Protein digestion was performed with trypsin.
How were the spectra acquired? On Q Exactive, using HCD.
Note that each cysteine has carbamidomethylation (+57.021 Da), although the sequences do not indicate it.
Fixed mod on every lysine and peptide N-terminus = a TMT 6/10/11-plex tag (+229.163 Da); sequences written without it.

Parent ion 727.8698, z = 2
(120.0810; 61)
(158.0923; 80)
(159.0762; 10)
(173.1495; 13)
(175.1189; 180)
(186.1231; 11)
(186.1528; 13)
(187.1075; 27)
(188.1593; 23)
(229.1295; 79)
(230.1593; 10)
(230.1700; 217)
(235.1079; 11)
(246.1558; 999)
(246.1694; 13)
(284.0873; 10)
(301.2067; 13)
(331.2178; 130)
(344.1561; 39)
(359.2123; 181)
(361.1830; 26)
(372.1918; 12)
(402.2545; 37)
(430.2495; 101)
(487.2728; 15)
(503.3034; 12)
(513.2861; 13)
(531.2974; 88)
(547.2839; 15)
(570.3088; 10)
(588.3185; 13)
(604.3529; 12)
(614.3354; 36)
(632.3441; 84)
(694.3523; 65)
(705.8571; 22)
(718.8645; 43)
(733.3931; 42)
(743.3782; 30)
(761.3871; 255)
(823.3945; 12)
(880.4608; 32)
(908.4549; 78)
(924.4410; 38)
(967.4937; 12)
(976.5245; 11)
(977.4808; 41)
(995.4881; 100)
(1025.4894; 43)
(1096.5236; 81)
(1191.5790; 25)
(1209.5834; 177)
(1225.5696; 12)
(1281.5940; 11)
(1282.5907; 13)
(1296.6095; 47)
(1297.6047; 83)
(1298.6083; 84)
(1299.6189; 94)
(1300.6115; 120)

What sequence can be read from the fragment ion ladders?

Precursor m/z 727.8698 at 2+ works out to 1453.725 Da neutral mass.

y-ion series, C-terminus onward, starting at 19.018 (water plus a proton):
y1 175.1189: +156.1011 = R
y2 246.1558: +71.0369 = A
y3 361.1830: +115.0272 = D
y5 547.2839: +186.1009 = a gap consistent with S + V
y6 694.3523: +147.0684 = F
y7 823.3945: +129.0422 = E
y8 924.4410: +101.0465 = T
y9 1025.4894: +101.0484 = T
y10 1096.5236: +71.0342 = A
What is left from the last y ion to MH+: 358.21 = E with the terminal +229.16

b ladder from the N-terminus, baseline proton = 1.007:
b1 359.2123: +358.2050 = E with the terminal +229.16
b2 430.2495: +71.0372 = A
b3 531.2974: +101.0479 = T
b4 632.3441: +101.0467 = T
b5 761.3871: +129.0430 = E
b6 908.4549: +147.0678 = F
b7 995.4881: +87.0332 = S
b9 1209.5834: +214.0953 = a gap consistent with D + V
The gap from the last b ion to the whole peptide (MH+, less water) is 227.14, which corresponds to a gap consistent with A + R, or L/I + N, or Q + V

Given the precursor mass, the b ion at 995.4881 and the y ion at 361.1830 break bonds that are 99.07 apart: V

EATTEFSVDAR matches; calculated mass 1453.725 Da.

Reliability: 0.99
Peak labels: 175.1189 (y(1)), 246.1558 (y(2)), 361.1830 (y(3)), 547.2839 (y(5)), 694.3523 (y(6)), 823.3945 (y(7)), 924.4410 (y(8)), 1025.4894 (y(9)), 1096.5236 (y(10)), 359.2123 (b(1)), 430.2495 (b(2)), 531.2974 (b(3)), 632.3441 (b(4)), 761.3871 (b(5)), 908.4549 (b(6)), 995.4881 (b(7)), 1209.5834 (b(9)), 158.0923 (y(1)-NH3), 229.1295 (y(2)-NH3), 344.1561 (y(3)-NH3), 513.2861 (b(3)-H2O), 614.3354 (b(4)-H2O), 743.3782 (b(5)-H2O), 977.4808 (b(7)-H2O), 1191.5790 (b(9)-H2O), 331.2178 (a(1)), 402.2545 (a(2)), 503.3034 (a(3)), 604.3529 (a(4)), 733.3931 (a(5)), 880.4608 (a(6)), 967.4937 (a(7)), 718.8645 (prec-H2O 2+), 187.1075 (int. SV), 235.1079 (int. FS), 120.0810 (Imm-F), 230.1700 (whole tag)